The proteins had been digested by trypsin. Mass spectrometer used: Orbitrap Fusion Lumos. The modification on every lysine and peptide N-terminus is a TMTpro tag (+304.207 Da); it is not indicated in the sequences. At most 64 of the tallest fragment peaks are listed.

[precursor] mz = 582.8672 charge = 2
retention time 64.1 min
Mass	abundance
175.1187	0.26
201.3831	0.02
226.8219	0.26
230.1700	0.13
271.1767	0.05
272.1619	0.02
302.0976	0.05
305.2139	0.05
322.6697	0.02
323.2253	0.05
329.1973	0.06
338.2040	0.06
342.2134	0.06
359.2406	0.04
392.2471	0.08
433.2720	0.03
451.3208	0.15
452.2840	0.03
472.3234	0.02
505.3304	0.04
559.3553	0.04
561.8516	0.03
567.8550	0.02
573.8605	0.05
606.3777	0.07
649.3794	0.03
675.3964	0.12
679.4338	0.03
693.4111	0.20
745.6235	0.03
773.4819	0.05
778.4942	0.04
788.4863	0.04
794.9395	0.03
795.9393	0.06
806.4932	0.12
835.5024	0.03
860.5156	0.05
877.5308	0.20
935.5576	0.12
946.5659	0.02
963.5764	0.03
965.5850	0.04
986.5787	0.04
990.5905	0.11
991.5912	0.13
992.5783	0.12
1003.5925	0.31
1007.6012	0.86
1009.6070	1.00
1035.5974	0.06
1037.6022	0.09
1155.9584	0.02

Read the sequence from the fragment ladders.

The neutral mass is 1163.720 Da for the 2+ precursor at m/z 582.8672.

y ladder, read from the C-terminal end, beginning with water plus a proton (19.018):
y1 175.1187: +156.1009 = R
y3 359.2406: +184.1219 = tentatively A + L/I, order unknown
y4 472.3234: +113.0828 = L/I
y5 559.3553: +87.0319 = S
y7 773.4819: +214.1266 = tentatively L/I + T, order unknown
The last y ion falls 391.25 short of MH+, which corresponds to S with the terminal +304.21

b ions, from the N-terminus, starting at a proton (1.007):
b1 392.2471: +391.2398 = S with the terminal +304.21
b2 505.3304: +113.0833 = L/I
b3 606.3777: +101.0473 = T
b4 693.4111: +87.0334 = S
b5 806.4932: +113.0821 = L/I
b6 877.5308: +71.0376 = A
Last b -> MH+ - H2O (whole peptide): 269.19 = tentatively L/I + R, order unknown

The complement of y 175.1187 lies 113.08 from b 877.5308: L/I

For the matched peptide, SLTSIALR, the calculated mass is 1163.720 Da. These steps cannot tell L from I.

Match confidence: high
Ions assigned: [(175.1187, "y_1"), (359.2406, "y_3"), (472.3234, "y_4"), (559.3553, "y_5"), (773.4819, "y_7"), (392.2471, "b_1"), (505.3304, "b_2"), (606.3777, "b_3"), (693.4111, "b_4"), (806.4932, "b_5"), (877.5308, "b_6"), (271.1767, "y_2-NH3"), (342.2134, "y_3-NH3"), (675.3964, "b_4-H2O"), (788.4863, "b_5-H2O"), (778.4942, "a_5"), (573.8605, "parent-H2O^2+"), (272.1619, "int SIA"), (305.2139, "whole tag")]